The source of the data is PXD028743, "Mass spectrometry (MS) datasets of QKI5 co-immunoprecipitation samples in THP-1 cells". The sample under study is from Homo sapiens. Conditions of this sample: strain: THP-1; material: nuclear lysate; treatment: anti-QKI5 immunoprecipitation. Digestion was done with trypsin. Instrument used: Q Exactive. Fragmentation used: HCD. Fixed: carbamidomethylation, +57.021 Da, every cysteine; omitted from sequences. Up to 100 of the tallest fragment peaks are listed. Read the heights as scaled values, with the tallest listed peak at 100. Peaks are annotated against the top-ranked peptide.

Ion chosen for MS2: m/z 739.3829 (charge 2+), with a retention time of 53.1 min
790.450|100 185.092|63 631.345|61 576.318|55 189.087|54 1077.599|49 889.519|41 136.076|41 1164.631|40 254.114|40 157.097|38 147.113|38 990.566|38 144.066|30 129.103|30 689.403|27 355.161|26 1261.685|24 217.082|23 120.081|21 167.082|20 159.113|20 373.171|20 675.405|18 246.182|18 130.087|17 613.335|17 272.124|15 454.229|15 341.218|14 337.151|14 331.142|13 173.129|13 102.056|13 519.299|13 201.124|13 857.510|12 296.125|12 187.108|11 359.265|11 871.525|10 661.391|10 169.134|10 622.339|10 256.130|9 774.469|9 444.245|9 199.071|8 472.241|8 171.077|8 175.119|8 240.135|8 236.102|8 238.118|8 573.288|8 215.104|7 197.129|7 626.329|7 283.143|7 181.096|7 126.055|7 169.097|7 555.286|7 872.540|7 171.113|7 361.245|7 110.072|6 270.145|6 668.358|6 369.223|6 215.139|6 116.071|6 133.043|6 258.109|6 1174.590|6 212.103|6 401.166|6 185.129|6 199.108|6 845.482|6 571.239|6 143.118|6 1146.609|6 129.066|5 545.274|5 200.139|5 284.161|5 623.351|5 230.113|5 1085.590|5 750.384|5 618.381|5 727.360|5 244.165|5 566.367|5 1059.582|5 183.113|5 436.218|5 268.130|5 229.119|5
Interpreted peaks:
- 147.113: y1 +K
- 246.182: y2 +V
- 359.265: y3 +L
- 519.299: y4 +C
- 576.318: y5 +G
- 689.403: y6 +L
- 790.450: y7 +T
- 889.519: y8 +V
- 990.566: y9 +T
- 1077.599: y10 +S
- 1164.631: y11 +S
- 1261.685: y12 +P
- 631.345: y12 2+
- 217.082: b2 +DT
- 401.166: b4 +PS
- 129.103: y1-H2O
- 130.087: y1-NH3
- 1059.582: y10-H2O
- 1146.609: y11-H2O
- 622.339: y12-H2O 2+
- 199.071: b2-H2O
- 296.125: b3-H2O
- 571.239: b6-H2O
- 189.087: a2
- 373.171: a4
- 143.118: int(LG-CO)
- 157.097: int(PS-CO)
- 167.082: int(PS-H2O)
- 171.113: int(LG)
- 173.129: int(TV-CO)
- 181.096: int(TP-H2O)
- 183.113: int(TV-H2O)
- 185.092: int(PS)
- 197.129: int(TL-H2O)
- 199.108: int(TP)
- 201.124: int(TV)
- 215.139: int(TL)
- 254.114: int(PSS-H2O)
- 272.124: int(PSS)
- 331.142: int(LGC)
- 472.241: int(PSSTV)
- 573.288: int(PSSTVT)
- 133.043: C(cam) immonium
Likeliest peptide: DTPSSTVTLGCLVK - 99%
Modified residues: only the fixed ones
Backbone bonds with an ion: 12 of 13
Precursor neutral mass: 1476.751 Da
Residues the ladder does not order: D1-T2